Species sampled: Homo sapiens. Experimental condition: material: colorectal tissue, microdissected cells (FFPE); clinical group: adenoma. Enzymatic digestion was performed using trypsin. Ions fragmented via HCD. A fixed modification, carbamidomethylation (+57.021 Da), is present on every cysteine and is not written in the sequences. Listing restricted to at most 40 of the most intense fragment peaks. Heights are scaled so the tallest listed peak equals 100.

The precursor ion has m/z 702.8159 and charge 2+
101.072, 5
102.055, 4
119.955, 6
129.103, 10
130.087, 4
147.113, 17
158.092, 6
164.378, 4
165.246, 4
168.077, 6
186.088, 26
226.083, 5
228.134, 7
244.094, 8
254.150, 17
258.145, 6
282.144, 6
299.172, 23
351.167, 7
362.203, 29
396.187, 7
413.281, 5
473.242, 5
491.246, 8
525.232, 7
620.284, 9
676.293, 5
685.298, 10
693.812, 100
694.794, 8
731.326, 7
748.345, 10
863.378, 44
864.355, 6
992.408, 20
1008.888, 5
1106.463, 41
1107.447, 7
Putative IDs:
* QGINEDQEESQK - very high
Modified residues: none; Intensity explained: 83%; Bond coverage: 9 of 11; Taxon: Homo sapiens; Neutral mass: 1403.617 Da
Interpreted peaks: 147.113 y1 | 362.203 y3 | 491.246 y4 | 620.284 y5 | 748.345 y6 | 863.378 y7 | 992.408 y8 | 1106.463 y9 | 186.088 b2 | 299.172 b3 | 129.103 y1-18 | 130.087 y1-17 | 258.145 y2-17 | 473.242 y4-18 | 731.326 y6-17 | 168.077 b2-18 | 282.144 b3-17 | 396.187 b4-17 | 525.232 b5-17 | 101.072 a1 | 158.092 a2 | 693.812 parent-18^2 | 226.083 int NE-18 | 228.134 int IN | 244.094 int NE | 102.055 E immonium